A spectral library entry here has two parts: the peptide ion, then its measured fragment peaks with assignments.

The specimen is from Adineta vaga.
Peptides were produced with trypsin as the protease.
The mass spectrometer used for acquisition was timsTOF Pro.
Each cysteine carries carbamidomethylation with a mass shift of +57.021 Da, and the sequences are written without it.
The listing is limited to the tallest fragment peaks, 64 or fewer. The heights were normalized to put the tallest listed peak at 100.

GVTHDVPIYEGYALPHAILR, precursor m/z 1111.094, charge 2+
270.126	2	?
349.196	1	?
354.141	6	THD internal
395.206	7	b4
413.194	2	?
438.246	3	?
453.207	4	VTHD internal
472.319	5	y4
472.340	2	?
477.222	2	?
481.200	1	?
492.223	3	b5-H2O
510.231	41	b5
536.245	2	?
537.275	1	?
547.264	4	b10-H2O(2+)
563.291	2	?
564.277	3	?
580.273	2	?
581.308	14	a6
588.301	2	?
591.289	7	b6-H2O
609.274	3	?
609.300	100	b6
609.329	2	?
689.411	2	y6-NH3
706.352	2	b7
706.439	39	y6
708.360	3	?
791.434	3	?
806.953	1	y14(2+)
814.879	2	?
819.432	9	b8
819.521	5	y7
820.535	2	?
841.403	1	?
855.418	2	?
856.477	4	y15(2+)
890.555	8	y8
910.944	2	b17(2+)
914.000	2	y16(2+)
954.495	2	?
982.514	11	b9
983.504	5	?
984.489	2	?
1033.021	1	?
1033.044	13	y18(2+)
1053.638	2	y9
1093.560	2	?
1100.541	2	?
1102.082	6	precursor-H2O(2+)
1103.048	1	?
1103.069	3	?
1107.538	2	?
1113.649	4	?
1114.054	2	?
1171.588	1	?
1239.682	5	y11
1384.660	1	b13-H2O
1402.681	1	b13
1402.756	2	y12
1515.746	2	b14
1612.867	8	y14
1613.911	2	?
Match confidence: secure, 99%

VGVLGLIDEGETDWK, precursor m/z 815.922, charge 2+
211.146	6	?
256.164	21	b3
257.171	6	?
284.197	6	LGL internal
299.209	5	?
316.166	4	y2-NH3
324.228	8	?
327.201	14	GVLG internal
333.190	19	y2
341.218	5	?
341.256	24	a4
369.251	14	b4
381.254	7	?
383.262	4	VLGL internal
397.276	4	?
398.278	25	a5
412.292	10	?
413.301	4	?
415.180	3	IDEG internal
426.272	28	b5
437.312	9	?
440.288	21	?
448.221	11	y3
494.298	3	?
494.334	8	?
511.360	35	a6
512.298	4	?
528.269	6	?
532.187	7	?
539.355	38	b6
549.268	16	y4
550.395	5	?
553.373	10	?
624.451	14	?
647.209	3	?
652.441	18	b7
678.309	6	y5
688.342	22	y12(2+)
735.330	61	y6
744.900	7	?
760.296	13	?
767.466	4	b8
768.473	7	?
777.500	7	?
806.918	8	precursor-H2O(2+)
808.421	4	?
818.446	17	?
818.487	5	?
833.292	4	?
847.375	5	?
859.381	4	?
864.375	45	y7
896.500	6	b9
913.399	4	?
930.411	5	?
953.530	4	b10
979.399	99	y8
980.375	5	?
1092.484	100	y9
1205.567	18	y10
1262.590	79	y11
1298.641	4	b13
1375.669	12	y12
1474.749	4	y13
Match confidence: secure, 99%

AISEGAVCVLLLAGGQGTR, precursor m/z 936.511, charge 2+
274.102	8	SEG internal
313.186	4	?
333.187	5	y3
345.140	19	SEGA internal
373.212	3	?
383.188	6	b4-H2O
398.165	8	?
412.254	5	?
416.177	9	?
426.201	7	?
440.217	6	b5-H2O
444.211	8	?
444.232	3	?
483.256	3	?
487.155	4	?
494.227	4	?
497.235	14	?
501.268	28	a6
511.254	6	b6-H2O
512.274	3	?
513.263	8	?
515.245	28	?
517.212	3	?
518.267	15	y5
529.262	19	b6
539.267	4	?
557.298	4	?
575.290	96	y6
582.326	4	?
600.335	18	a7
610.313	8	b7-H2O
628.325	25	b7
646.328	100	y7
657.380	3	?
658.283	4	?
671.366	5	?
697.353	6	?
704.315	5	?
713.390	4	?
717.326	4	?
729.364	4	?
759.409	78	y8
770.363	3	?
788.366	17	b8
796.435	4	?
816.388	7	?
844.942	3	?
869.411	6	b9-H2O
872.457	6	?
872.495	57	y9
887.431	25	b9
985.577	53	y10
1000.515	13	b10
1026.563	4	?
1042.546	4	?
1084.647	14	y11
1085.647	23	?
1113.597	12	b11
1227.692	3	?
1228.698	4	?
1244.677	46	y12
1343.747	12	y13
1471.803	4	y15
1473.804	3	?
Match confidence: probable, 90%

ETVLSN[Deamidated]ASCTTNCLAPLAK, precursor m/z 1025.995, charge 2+
237.124	34	?
265.120	13	?
307.144	55	?
312.155	28	b3-H2O
330.167	46	b3
352.154	11	?
415.258	11	a4
425.242	11	b4-H2O
428.289	100	y4
443.250	30	b4
449.168	17	?
461.204	9	?
467.179	56	?
477.252	57	?
495.175	22	?
499.325	41	y5
512.276	11	b5-H2O
530.282	15	b5
551.203	11	?
559.309	12	?
582.207	16	?
592.277	50	?
596.218	11	?
602.248	46	?
612.230	34	?
612.410	15	y6
630.242	34	?
632.339	9	?
663.265	14	?
688.353	9	a7
698.339	25	b7-H2O
705.360	37	?
716.348	29	b7
731.291	19	?
741.272	45	?
747.415	25	?
759.283	68	?
764.315	13	?
772.441	17	y7
794.334	13	?
804.874	22	y15(2+)
805.376	30	y15(2+) M+1
810.293	18	?
828.307	36	?
846.312	39	?
847.326	14	?
861.415	42	y16(2+)
865.392	51	?
895.367	42	?
899.375	12	?
927.374	42	?
945.386	34	?
987.536	10	y9
994.433	39	?
1017.483	22	precursor-NH3(2+)
1018.415	64	?
1060.412	20	?
1088.577	13	y10
1109.458	97	?
1189.452	12	?
1208.528	28	?
1295.557	63	?
1335.640	19	y12
1424.605	27	?
Match confidence: probable, 95%

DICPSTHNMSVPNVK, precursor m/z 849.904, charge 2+
304.115	6	?
311.169	5	?
389.152	15	b3
428.227	8	?
440.255	4	y4-NH3
449.164	4	?
457.278	100	y4
538.255	7	?
556.350	4	y5
568.253	4	?
583.274	4	?
584.351	10	?
622.268	5	?
638.258	4	?
643.383	4	y6
647.330	4	?
655.833	57	y12(2+)
656.264	9	b6-H2O
704.357	7	?
727.340	7	y13-NH3(2+)
727.825	4	?
735.846	28	y13(2+)
743.441	43	?
743.891	4	?
774.418	5	y7
775.427	6	?
777.845	4	?
792.381	5	y14(2+)
792.886	7	y14(2+) M+1
793.322	4	b7-H2O
811.345	8	b7
832.385	8	?
836.366	5	?
840.895	8	precursor-H2O(2+)
841.394	18	precursor-NH3(2+)
841.483	5	?
841.973	11	?
842.412	5	?
842.885	4	?
851.937	15	?
852.394	5	?
852.478	7	?
853.385	9	?
854.461	4	?
855.371	5	?
888.464	5	y8
889.473	6	?
925.384	6	b8
1014.407	4	?
1025.516	17	y9
1056.419	5	b9
1117.620	7	?
1126.563	5	y10
1130.575	7	?
1131.573	8	?
1213.599	5	y11
1214.622	5	?
1226.519	4	?
1242.529	22	b11
1243.512	4	?
1245.531	4	?
1310.643	12	y12
1311.664	4	?
1312.660	8	?
Match confidence: secure, 99%